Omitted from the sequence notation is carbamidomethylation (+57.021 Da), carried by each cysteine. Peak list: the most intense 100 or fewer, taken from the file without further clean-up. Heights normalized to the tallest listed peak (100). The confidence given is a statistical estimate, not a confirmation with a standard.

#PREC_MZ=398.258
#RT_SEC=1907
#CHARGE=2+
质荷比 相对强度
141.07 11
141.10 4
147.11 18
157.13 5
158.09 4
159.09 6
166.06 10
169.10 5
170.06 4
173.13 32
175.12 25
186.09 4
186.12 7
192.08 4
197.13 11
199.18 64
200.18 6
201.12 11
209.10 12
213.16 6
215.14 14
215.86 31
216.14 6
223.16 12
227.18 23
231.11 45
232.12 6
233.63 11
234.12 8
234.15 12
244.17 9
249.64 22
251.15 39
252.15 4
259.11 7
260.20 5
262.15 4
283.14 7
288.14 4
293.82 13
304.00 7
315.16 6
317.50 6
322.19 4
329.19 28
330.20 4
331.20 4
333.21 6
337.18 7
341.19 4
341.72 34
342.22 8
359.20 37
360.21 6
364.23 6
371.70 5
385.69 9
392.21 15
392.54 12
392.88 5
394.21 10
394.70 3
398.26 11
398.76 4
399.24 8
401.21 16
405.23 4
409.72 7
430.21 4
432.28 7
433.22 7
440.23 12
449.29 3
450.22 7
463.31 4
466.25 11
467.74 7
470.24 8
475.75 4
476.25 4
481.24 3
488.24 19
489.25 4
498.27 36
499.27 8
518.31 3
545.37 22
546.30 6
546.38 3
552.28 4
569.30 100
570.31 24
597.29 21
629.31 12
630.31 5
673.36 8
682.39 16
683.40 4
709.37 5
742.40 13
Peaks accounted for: b2 (251.15); y6(2+) (341.72); y5 (545.37); y1 (147.11); y2 (234.15); a2 (223.16); precursor(2+) (398.26); y6(2+) isotope (342.22); y4 (432.28); b3 (364.23); y3 (333.21); y2-18 (216.14); b2 isotope (252.15); precursor(2+) isotope (398.76); b4 (463.31)
Sequence: LHIVVSK
Confidence: 90%
Close rivals: n/a
Cleavages seen: 6 of 6
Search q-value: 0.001
Protein: Collagen alpha-1(XIV) chain (COL14A1, E1BA17)
Residues: 1369-1375
Protein's organism: Bos taurus
Order not shown by the fragments: none

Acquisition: Sample: Bos taurus. The protease here was trypsin. MS2 spectra: HCD, acquired on Q Exactive.